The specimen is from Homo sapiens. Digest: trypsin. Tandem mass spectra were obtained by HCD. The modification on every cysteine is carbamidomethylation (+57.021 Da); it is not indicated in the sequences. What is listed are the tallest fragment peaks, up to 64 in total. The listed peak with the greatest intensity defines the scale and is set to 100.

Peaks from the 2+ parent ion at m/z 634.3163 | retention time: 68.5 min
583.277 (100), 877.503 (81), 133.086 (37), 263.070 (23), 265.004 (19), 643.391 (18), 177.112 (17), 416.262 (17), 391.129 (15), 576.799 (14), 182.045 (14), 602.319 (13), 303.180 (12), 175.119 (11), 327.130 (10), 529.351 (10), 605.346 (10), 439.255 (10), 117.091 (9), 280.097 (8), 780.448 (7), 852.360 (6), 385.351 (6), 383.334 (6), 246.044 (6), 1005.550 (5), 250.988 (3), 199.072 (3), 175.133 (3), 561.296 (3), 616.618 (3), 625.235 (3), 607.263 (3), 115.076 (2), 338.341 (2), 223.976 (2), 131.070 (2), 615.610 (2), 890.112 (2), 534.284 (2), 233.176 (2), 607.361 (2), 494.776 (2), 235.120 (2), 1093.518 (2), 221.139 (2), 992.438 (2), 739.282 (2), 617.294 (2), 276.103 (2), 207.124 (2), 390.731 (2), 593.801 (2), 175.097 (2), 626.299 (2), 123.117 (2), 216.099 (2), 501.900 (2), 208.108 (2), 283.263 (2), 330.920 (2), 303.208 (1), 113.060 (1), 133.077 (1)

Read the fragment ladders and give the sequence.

Charge 2+ and m/z 634.3163 put the neutral mass of the precursor at 1266.618 Da.

y ladder, read from the C-terminal end, beginning with water plus a proton (19.018):
y1 175.119: +156.101 = R
y2 303.180: +128.061 = Q
y3 416.262: +113.082 = L/I
y4 529.351: +113.089 = L/I
y5 643.391: +114.040 = N
y6 780.448: +137.057 = H
y7 877.503: +97.055 = P
y8 1005.550: +128.047 = Q
Last y -> MH+ (whole peptide): 262.08 = a gap that fits D + M(+15.99), or M + M (order open)

b ions: N-terminus first, starting mass one proton (1.007):
b2 263.070: +262.063 = a gap that fits D + M(+15.99), or M + M (order open)
b3 391.129: +128.059 = Q
b5 625.235: +234.106 = a gap that fits A + Y, or F + S, or H + P (order open)
b6 739.282: +114.047 = N
b7 852.360: +113.078 = L/I
b9 1093.518: +241.158 = a gap that fits L/I + Q (order open)
From the end of the b ladder to the whole peptide (MH+, less water): 156.10 = R

From these steps alone: <gap 262.063>QPHNLLQR. Each L may be isoleucine.

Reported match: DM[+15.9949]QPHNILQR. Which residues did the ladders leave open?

262.063: DM[+15.9949], 262.062 by calculation
Calculated mass 1266.614 Da; observed 1266.618 Da.

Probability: 0.99
Fragment assignments: y_1 at 175.119; b_2-CH4SO at 199.072; internal-PH-CO at 207.124; internal-PH at 235.120; b_2 at 263.070; internal-M[+15.9949]Q at 276.103; y_2 at 303.180; b_3-CH4SO at 327.130; y_6²⁺ at 390.731; b_3 at 391.129; y_3 at 416.262; y_7²⁺ at 439.255; y_8-NH3²⁺ at 494.776; y_4 at 529.351; y_9²⁺ at 576.799; parent-CH4SO²⁺ at 602.319; b_5 at 625.235; y_5 at 643.391; b_6 at 739.282; y_6 at 780.448; b_7 at 852.360; y_7 at 877.503; y_8 at 1005.550; b_9 at 1093.518